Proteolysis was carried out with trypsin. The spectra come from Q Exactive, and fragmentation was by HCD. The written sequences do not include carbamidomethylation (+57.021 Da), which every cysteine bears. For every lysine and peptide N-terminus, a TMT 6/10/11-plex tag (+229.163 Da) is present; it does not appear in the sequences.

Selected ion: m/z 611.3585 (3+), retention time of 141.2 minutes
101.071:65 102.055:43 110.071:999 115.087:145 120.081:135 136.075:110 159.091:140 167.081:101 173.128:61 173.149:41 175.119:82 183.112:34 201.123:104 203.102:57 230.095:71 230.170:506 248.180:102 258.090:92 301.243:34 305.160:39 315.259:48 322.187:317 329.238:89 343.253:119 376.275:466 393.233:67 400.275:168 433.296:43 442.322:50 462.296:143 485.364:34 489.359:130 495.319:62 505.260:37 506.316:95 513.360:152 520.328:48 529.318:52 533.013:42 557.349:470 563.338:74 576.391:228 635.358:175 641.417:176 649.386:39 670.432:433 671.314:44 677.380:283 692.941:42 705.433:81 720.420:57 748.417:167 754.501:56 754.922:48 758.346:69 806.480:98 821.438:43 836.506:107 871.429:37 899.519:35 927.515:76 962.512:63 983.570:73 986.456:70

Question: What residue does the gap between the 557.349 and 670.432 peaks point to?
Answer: Delta = 113.083; match: leucine or isoleucine (L/I) (residue mass 113.084).

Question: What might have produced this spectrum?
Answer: LVDLPCVTESLK 0.99

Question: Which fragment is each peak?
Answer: imm(E) at 102.055, tag ion at 230.170, a1 at 315.259, b1 at 343.253, y1 at 376.275, b2 at 442.322, y2 at 489.359, b3 at 557.349, y3 at 576.391, b4 at 670.432, y4 at 705.433, y5 at 806.480, a6 at 899.519, b6 at 927.515
Probable co-eluting peptide: YLGNAVDLSSFDFR [z=3] - y1 at 175.119, y2 at 322.187, b2 at 506.316, b3 at 563.338, y5 at 671.314, b4 at 677.380, b5 at 748.417, y6 at 758.346, y7 at 871.429, b7 at 962.512, y8 at 986.456